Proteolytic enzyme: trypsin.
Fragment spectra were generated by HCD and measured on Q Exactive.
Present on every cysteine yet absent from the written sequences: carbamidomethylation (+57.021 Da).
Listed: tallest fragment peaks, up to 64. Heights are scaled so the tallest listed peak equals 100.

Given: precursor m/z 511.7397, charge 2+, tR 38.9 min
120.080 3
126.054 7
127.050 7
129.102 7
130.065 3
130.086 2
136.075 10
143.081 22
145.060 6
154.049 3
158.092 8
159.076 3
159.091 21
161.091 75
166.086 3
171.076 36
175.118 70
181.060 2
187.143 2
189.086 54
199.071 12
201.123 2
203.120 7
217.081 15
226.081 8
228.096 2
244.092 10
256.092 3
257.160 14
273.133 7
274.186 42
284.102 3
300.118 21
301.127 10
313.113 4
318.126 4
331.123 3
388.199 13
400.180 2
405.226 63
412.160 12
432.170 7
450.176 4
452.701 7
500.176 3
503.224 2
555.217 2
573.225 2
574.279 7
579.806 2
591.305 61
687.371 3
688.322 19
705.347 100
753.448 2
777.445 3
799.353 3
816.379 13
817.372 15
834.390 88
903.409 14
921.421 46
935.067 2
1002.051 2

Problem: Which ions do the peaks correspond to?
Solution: y1 +R at 175.118, y2 +V at 274.186, y3 +M at 405.226, y4 +W at 591.305, y5 +N at 705.347, y6 +E at 834.390, y7 +S at 921.421, b2 +TS at 189.086, b3 +E at 318.126, b4 +N at 432.170, y1-17 at 158.092, y2-17 at 257.160, y3-17 at 388.199, y4-17 at 574.279, y5-17 at 688.322, y6-18 at 816.379, y7-18 at 903.409, y7-17^2 at 452.701, b2-18 at 171.076, b3-18 at 300.118, a2 at 161.091, prec-17^2 at 503.224, int. SE-18 at 199.071, int. SE at 217.081, int. EN-18 at 226.081, int. EN at 244.092, int. NW-28 at 273.133, int. NW at 301.127, int. SEN-18 at 313.113, int. SEN at 331.123, imm W at 159.091

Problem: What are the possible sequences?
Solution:
#1 TSENWMVR (0.99)

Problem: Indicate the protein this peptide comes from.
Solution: Dolichyl-diphosphooligosaccharide--protein glycosyltransferase subunit STT3 (STT3, P39007), residues 671 to 678.

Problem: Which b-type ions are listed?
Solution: b2, b3 and b4.

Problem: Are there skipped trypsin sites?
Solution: Zero missed sites.

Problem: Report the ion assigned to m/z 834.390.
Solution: The peak at m/z 834.390 comes from y6, that is, the last 6 residues (ENWMVR), charge 1+.